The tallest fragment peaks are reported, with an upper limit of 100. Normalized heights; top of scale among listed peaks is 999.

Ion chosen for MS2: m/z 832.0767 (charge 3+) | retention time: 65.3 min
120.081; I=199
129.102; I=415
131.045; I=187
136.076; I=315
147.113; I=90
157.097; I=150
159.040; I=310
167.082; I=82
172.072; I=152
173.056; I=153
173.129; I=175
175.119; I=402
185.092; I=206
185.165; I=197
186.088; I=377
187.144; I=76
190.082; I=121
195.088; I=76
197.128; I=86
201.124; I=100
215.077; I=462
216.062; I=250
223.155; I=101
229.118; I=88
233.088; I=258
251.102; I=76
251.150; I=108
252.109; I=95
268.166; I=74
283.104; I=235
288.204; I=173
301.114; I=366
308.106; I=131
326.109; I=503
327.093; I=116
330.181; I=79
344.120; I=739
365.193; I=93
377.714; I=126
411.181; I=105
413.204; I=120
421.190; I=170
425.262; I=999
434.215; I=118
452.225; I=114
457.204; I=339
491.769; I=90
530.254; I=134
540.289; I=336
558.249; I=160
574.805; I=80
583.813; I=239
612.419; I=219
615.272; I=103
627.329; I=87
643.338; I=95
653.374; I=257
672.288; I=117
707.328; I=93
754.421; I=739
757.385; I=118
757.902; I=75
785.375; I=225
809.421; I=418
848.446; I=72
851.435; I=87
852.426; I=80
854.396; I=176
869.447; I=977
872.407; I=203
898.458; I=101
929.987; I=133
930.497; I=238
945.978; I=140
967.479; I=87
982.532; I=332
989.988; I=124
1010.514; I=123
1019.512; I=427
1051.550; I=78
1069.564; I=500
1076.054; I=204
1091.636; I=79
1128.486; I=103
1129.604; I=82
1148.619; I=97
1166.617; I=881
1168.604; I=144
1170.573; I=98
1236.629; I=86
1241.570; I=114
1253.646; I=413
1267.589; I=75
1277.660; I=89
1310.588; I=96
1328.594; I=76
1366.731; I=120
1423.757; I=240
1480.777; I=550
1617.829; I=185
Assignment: [Carbamyl]-DGQIFC[Carbamidomethyl]LHGGLSPSIDTLDHIR (0.99)
Modified residues: carbamylation on the N-terminus and carbamidomethylation on C6
Calculated mass: 2493.2071 Da
Precursor error: +0.5 ppm
Intensity explained: 71%
Bonds covered: 20 of 21
Explained peaks:
175.119: y1
288.204: y2
425.262: y3
540.289: y4
653.374: y5
754.421: y6
377.714: y6++
869.447: y7
982.532: y8
491.769: y8++
1069.564: y9
1166.617: y10
583.813: y10++
1253.646: y11
627.329: y11++
1366.731: y12
1423.757: y13
1480.777: y14
1617.829: y15
809.421: y15++
945.978: y17++
1019.512: y18++
1076.054: y19++
1168.604: y21++
159.040: b1
216.062: b2
344.120: b3
457.204: b4
1128.486: b10
1241.570: b11
1328.594: b12
851.435: y7-H2O
852.426: y7-NH3
1051.550: y9-H2O
574.805: y10-H2O++
1236.629: y11-NH3
1010.514: y18-H2O++
326.109: b3-H2O
327.093: b3-NH3
1310.588: b12-H2O
131.045: a1
157.097: internal SP-CO
167.082: internal SP-H2O
173.129: internal LS-CO
185.092: internal SP
186.088: internal GQ
195.088: internal HG
201.124: internal LS
223.155: internal LH-CO
229.118: internal ID
251.150: internal LH
252.109: internal HGG
308.106: internal FC[Carbamidomethyl]
365.193: internal LHGG
411.181: internal C[Carbamidomethyl]LH
413.204: internal PSID
421.190: internal IFC[Carbamidomethyl]
558.249: internal FC[Carbamidomethyl]LH
120.081: immonium F

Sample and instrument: Sample from Homo sapiens. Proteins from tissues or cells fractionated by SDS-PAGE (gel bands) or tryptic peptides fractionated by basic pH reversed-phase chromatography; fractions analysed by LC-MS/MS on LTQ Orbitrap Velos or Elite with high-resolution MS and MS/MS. Method used for fragmentation: HCD.